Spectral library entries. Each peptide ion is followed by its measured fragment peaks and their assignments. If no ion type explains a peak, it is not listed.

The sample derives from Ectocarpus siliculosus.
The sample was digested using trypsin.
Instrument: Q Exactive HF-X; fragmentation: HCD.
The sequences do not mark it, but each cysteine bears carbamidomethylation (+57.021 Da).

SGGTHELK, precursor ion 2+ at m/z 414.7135
60.05/30 "a1"
74.06/9 "imm T"
84.04/14 "imm E-H2O"
84.08/52 "imm K-NH3"
86.10/61 "imm L/I"
102.06/13 "imm E"
110.07/32 "imm H"
117.07/27 "a2"
129.10/100 "y1-H2O"
130.09/49 "y1-NH3"
145.06/39 "b2"
147.11/86 "y1"
202.08/9 "b3"
260.20/27 "y2"
314.18/10 "y5++"
342.69/19 "y6++"
362.19/15 "y7-H2O++"
371.20/41 "y7++"
405.71/13 "prec-H2O++"
440.19/7 "b5"
526.30/11 "y4"
569.23/12 "b6"
684.37/9 "y6"
741.39/7 "y7"
Certainty: high, 99%

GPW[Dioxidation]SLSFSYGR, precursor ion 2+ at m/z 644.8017
120.08/100 "imm F"
127.09/52 "a2"
136.08/42 "imm Y"
155.08/40 "b2"
173.13/8 "internal-SL-CO"
175.12/25 "y1"
201.12/7 "internal-SL"
232.14/14 "y2"
316.13/12 "internal-PW[Dioxidation]"
345.16/9 "a3"
373.15/30 "b3"
395.20/9 "y3"
482.24/23 "y4"
616.29/7 "y10++"
629.30/27 "y5"
716.34/87 "y6"
829.42/35 "y7"
916.45/50 "y8"
1134.52/18 "y9"
Certainty: fairly high, 90%

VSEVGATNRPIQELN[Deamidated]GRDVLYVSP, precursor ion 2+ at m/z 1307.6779
203.10/2 "y2"
914.47/5 "b9"
920.47/1 "y16-NH3++"
969.49/15 "b18++"
977.51/1 "y17-NH3++"
1005.54/100 "y9"
1019.01/2 "b19++"
1067.05/1 "b20-NH3++"
1067.54/2 "b20-NH3++ isotope"
1075.57/4 "b20++"
1076.06/6 "b20++ isotope"
1102.56/4 "y10-H2O"
1120.56/10 "y10"
1124.60/1 "b11"
1148.57/2 "b21-NH3++"
1150.12/9 "y21++"
1157.10/5 "b21++"
1198.11/1 "b22-NH3++"
1206.63/10 "b22++"
1233.64/5 "y11"
1241.13/2 "b23-H2O++"
1241.64/4 "b23-NH3++"
1250.15/10 "b23++"
1250.65/17 "b23++ isotope"
1298.66/15 "prec-H2O++"
1299.16/27 "prec-NH3++"
1381.71/7 "b13"
1466.80/1 "a14"
1494.79/9 "b14"
1592.78/1 "b15-NH3"
1609.82/78 "b15"
1700.89/5 "y15"
Certainty: high, 99%

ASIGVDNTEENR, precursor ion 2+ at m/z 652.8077
102.06/6 "imm E"
129.10/47 "internal-GV-CO"
131.08/25 "a2"
157.10/10 "internal-GV"
159.08/25 "b2"
171.11/14 "internal-IG"
173.13/16 "internal-SI-CO"
175.12/53 "y1"
201.12/10 "internal-SI"
244.17/5 "a3"
254.15/26 "b3-H2O"
258.14/12 "internal-SIG"
289.16/12 "y2"
311.17/6 "b4-H2O"
329.18/26 "b4"
385.21/7 "internal-IGVD"
410.24/9 "b5-H2O"
418.20/13 "y3"
547.24/15 "y4"
648.29/12 "y5"
762.34/30 "y6"
860.34/9 "y7-NH3"
877.36/94 "y7"
976.43/24 "y8"
1016.42/10 "y9-NH3"
1033.45/100 "y9"
1146.53/9 "y10"
Certainty: high, 99%